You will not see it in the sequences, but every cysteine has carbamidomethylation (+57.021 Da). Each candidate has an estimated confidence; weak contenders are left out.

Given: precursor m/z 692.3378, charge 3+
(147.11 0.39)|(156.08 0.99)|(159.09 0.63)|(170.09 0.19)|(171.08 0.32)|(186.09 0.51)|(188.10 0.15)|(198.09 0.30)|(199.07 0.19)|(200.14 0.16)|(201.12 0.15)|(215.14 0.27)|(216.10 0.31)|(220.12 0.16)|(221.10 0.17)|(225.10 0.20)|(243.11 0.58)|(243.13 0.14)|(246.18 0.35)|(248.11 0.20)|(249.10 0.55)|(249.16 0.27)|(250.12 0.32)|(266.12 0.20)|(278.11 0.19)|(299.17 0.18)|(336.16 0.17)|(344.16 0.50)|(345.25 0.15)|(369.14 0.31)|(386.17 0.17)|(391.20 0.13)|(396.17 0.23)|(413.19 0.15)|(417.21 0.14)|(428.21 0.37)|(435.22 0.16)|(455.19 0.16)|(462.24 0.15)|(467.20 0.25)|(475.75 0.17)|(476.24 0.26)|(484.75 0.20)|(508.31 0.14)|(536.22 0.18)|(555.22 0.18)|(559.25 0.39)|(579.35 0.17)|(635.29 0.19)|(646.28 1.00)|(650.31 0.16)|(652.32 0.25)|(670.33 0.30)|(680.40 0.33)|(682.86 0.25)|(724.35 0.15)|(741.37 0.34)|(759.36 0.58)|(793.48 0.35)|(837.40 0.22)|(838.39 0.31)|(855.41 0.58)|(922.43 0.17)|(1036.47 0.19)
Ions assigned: y1 = 156.08, y2 = 243.11, y3 = 344.16, y5 = 559.25, y6 = 646.28, y7 = 759.36, y8 = 922.43, y9 = 1036.47, b2 = 266.12, b3 = 413.19, b6 = 670.33, b7 = 741.37, b8 = 855.41, b8(2+) = 428.21, b9(2+) = 484.75, y2-H2O = 225.10, y4-NH3 = 455.19, b2-H2O = 248.11, b2-NH3 = 249.10, b3-NH3 = 396.17, b4-NH3 = 467.20, b6-H2O = 652.32, b7-NH3 = 724.35, b8-H2O = 837.40, b8-NH3 = 838.39, b9-H2O(2+) = 475.75, b9-NH3(2+) = 476.24, b12-NH3(2+) = 650.31, int(AN) = 186.09, int(IS) = 201.12, int(NY-CO) = 250.12, int(NY) = 278.11, int(ANL) = 299.17, int(NYI) = 391.20
Leading candidate: QHFASVANLANYISSQTSH - 99%
Mods: none | Formula: C90H135N27O30 | Error: +2.3 ppm | Intensity explained: 61% | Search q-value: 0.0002
Likely also present: QSSTWLTAYVVK/2 at m/z 691.87, with y1 = 147.11, b2 = 216.10, y2 = 246.18, y3 = 345.25, y4 = 508.31, y5 = 579.35, y6 = 680.40, y7 = 793.48

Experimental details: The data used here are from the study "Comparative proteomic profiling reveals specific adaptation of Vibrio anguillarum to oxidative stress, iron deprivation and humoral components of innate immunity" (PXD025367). The specimen is from Vibrio anguillarum. The peptides come from proteins digested with trypsin. MS/MS on Q Exactive, fragmentation by HCD.